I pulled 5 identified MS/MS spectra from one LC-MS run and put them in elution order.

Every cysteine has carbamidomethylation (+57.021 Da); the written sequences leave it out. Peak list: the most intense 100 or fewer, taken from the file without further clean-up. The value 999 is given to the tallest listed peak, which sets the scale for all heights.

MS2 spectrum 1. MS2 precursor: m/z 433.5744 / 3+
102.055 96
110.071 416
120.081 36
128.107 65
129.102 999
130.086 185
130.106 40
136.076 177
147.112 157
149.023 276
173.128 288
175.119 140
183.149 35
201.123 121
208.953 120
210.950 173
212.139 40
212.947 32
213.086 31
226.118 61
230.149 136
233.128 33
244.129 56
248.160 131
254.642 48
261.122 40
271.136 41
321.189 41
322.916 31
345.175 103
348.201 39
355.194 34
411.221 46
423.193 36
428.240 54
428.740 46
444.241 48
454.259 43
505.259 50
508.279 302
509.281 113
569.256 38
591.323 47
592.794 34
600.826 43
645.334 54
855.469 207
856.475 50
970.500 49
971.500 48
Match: VTKDPIHPYTK (confidence 99%)
Bond coverage: 8 of 10
Protein match: Titin (TTN, Q8WZ42)
Taxon: Homo sapiens
Marked peaks: 110.071 = imm. H, 129.102 = y1-H2O, 130.086 = y1-NH3, 130.106 = y1-H2O isotope, 136.076 = imm. Y, 147.112 = y1, 173.128 = a2, 201.123 = b2, 213.086 = internal DP, 230.149 = y2-H2O, 233.128 = internal PY-CO, 244.129 = internal KD, 248.160 = y2, 254.642 = y4^2+, 261.122 = internal PY, 345.175 = internal TKD, 348.201 = internal PIH, 411.221 = y3, 428.240 = y7^2+, 428.740 = y7^2+ isotope, 444.241 = b4, 508.279 = y4, 509.281 = y4 isotope, 591.323 = y10-H2O^2+, 645.334 = y5, 855.469 = y7, 856.475 = y7 isotope, 970.500 = y8, 971.500 = y8 isotope

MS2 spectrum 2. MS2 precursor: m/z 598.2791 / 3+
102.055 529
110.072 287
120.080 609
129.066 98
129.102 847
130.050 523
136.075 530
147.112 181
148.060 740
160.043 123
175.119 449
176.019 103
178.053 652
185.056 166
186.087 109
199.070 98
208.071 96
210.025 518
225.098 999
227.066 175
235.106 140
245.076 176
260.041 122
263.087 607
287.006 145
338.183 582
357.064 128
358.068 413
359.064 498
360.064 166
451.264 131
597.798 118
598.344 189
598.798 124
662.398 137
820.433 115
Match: SHLIDKGM[Oxidation]LTSTTEDE (confidence 90%)
Bond coverage: 5 of 15
Protein match: Phosphatidate cytidylyltransferase 2 (CDS2, O95674)
Taxon: Homo sapiens
Marked peaks: 102.055 = imm. E, 110.072 = imm. H, 130.050 = y1-H2O, 148.060 = y1, 225.098 = b2, 245.076 = y2-H2O, 263.087 = y2, 338.183 = b3, 451.264 = b4

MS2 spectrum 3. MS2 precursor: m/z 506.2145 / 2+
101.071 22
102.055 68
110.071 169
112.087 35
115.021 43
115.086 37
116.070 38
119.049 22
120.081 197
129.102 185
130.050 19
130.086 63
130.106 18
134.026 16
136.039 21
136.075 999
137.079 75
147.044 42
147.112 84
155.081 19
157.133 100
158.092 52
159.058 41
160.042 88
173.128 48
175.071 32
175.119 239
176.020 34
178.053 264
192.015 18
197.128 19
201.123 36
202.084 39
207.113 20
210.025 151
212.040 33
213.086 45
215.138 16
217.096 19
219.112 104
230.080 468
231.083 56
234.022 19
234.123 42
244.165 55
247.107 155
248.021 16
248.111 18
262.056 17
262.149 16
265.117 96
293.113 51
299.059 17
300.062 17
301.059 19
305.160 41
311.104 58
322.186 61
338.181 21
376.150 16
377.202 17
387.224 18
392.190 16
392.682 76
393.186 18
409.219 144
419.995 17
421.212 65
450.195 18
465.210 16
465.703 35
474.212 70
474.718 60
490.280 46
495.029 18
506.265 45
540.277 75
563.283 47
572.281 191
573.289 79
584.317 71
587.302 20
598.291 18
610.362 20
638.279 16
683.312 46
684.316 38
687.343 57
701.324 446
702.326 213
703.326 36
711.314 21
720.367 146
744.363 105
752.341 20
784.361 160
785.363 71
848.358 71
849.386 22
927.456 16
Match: YM[Oxidation]EYSFR (confidence 99%)
Bond coverage: 6 of 6
Protein match: Titin (TTN, Q8WZ42)
Taxon: Homo sapiens
Marked peaks: 102.055 = imm. E, 112.087 = imm. R-NH3, 120.081 = imm. F, 136.075 = imm. Y, 137.079 = imm. Y isotope, 158.092 = y1-NH3, 175.119 = y1, 247.107 = b2-CH4SO, 248.111 = b2-CH4SO isotope, 305.160 = y2-NH3, 311.104 = b2, 322.186 = y2, 376.150 = b3-CH4SO, 392.190 = y3-NH3, 409.219 = y3, 474.212 = parent-CH4SO^2+, 474.718 = parent-CH4SO^2+ isotope, 572.281 = y4, 573.289 = y4 isotope, 683.312 = y5-H2O, 684.316 = y5-H2O isotope, 701.324 = y5, 702.326 = y5 isotope, 703.326 = y5 2nd isotope, 784.361 = y6-CH4SO, 785.363 = y6-CH4SO isotope, 848.358 = y6

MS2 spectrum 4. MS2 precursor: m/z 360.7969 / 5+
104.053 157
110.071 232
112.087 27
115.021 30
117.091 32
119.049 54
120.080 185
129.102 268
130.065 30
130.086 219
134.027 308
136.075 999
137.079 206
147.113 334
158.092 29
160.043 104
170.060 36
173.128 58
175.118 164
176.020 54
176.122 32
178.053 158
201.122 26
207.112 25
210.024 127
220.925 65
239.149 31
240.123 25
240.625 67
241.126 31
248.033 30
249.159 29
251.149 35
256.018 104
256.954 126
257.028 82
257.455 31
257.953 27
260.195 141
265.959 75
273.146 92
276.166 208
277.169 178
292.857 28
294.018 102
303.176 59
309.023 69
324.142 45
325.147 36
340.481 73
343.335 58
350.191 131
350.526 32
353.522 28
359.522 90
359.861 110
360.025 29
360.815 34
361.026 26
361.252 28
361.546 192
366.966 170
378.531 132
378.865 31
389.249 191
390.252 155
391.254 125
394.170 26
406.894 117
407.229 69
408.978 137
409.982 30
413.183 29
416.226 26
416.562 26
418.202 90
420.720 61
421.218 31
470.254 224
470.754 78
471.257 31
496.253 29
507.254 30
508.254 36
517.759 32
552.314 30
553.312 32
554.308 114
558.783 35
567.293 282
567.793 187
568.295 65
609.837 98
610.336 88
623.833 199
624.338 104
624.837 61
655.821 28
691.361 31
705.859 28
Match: VRDSLRPDHGLYMIK (confidence 90%)
Bond coverage: 5 of 14
Protein match: Titin (TTN, Q8WZ42)
Taxon: Homo sapiens
Marked peaks: 104.053 = imm. M, 110.071 = imm. H, 112.087 = imm. R-NH3, 120.080 = b2-NH3^2+, 129.102 = y1-H2O, 130.086 = y1-NH3, 136.075 = imm. Y, 137.079 = imm. Y isotope, 147.113 = y1, 173.128 = internal SL-CO, 201.122 = internal SL, 239.149 = b2-NH3, 260.195 = y2, 378.531 = b10^3+, 378.865 = b10^3+ isotope, 416.226 = b11^3+, 416.562 = b11^3+ isotope, 470.254 = b8^2+, 470.754 = b8^2+ isotope, 471.257 = b8^2+ 2nd isotope, 553.312 = b5-H2O, 558.783 = b10-NH3^2+, 567.293 = b10^2+, 567.793 = b10^2+ isotope, 568.295 = b10^2+ 2nd isotope, 623.833 = b11^2+, 624.338 = b11^2+ isotope, 624.837 = b11^2+ 2nd isotope

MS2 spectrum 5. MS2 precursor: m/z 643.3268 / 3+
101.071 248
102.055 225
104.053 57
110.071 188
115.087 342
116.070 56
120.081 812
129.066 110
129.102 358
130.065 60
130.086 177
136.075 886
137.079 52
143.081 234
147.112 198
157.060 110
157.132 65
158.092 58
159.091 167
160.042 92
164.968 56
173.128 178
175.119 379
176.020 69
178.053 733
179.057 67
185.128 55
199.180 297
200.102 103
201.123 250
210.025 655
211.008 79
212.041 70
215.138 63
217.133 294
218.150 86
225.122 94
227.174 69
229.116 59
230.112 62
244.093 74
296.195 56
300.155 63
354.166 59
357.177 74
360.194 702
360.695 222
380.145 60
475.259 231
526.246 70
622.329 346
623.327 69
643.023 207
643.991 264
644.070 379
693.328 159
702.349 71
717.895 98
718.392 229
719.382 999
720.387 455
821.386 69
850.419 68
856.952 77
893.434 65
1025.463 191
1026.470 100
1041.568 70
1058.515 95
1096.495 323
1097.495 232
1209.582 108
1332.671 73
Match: AGSYDFRLDAIPFQTAR (confidence 99%)
Bond coverage: 9 of 16
Protein match: Nebulin-related-anchoring protein (NRAP, Q86VF7)
Taxon: Homo sapiens
Marked peaks: 101.071 = a2, 120.081 = imm. F, 129.066 = b2, 136.075 = imm. Y, 137.079 = imm. Y isotope, 157.132 = internal AI-CO, 158.092 = y1-NH3, 175.119 = y1, 185.128 = internal AI, 201.123 = internal LD-CO, 229.116 = internal LD, 230.112 = internal QT, 300.155 = internal LDA, 360.194 = y6^2+, 360.695 = y6^2+ isotope, 475.259 = y4, 622.329 = y5, 623.327 = y5 isotope, 702.349 = y6-NH3, 717.895 = y12^2+, 719.382 = y6, 720.387 = y6 isotope, 856.952 = y14^2+, 1025.463 = b9, 1026.470 = b9 isotope, 1096.495 = b10, 1097.495 = b10 isotope, 1209.582 = b11

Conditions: Species in the dataset: Homo sapiens and Mus musculus. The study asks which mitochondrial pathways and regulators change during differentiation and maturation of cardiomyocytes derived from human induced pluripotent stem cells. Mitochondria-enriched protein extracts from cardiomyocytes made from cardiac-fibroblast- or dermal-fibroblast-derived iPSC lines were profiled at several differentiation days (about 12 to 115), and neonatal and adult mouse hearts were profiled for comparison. Experimental condition: material: iPSC-derived cardiomyocytes; time: day 105 of differentiation; extract: mitochondria-enriched protein extract. The proteins underwent trypsin digestion. MS instrument: Q Exactive.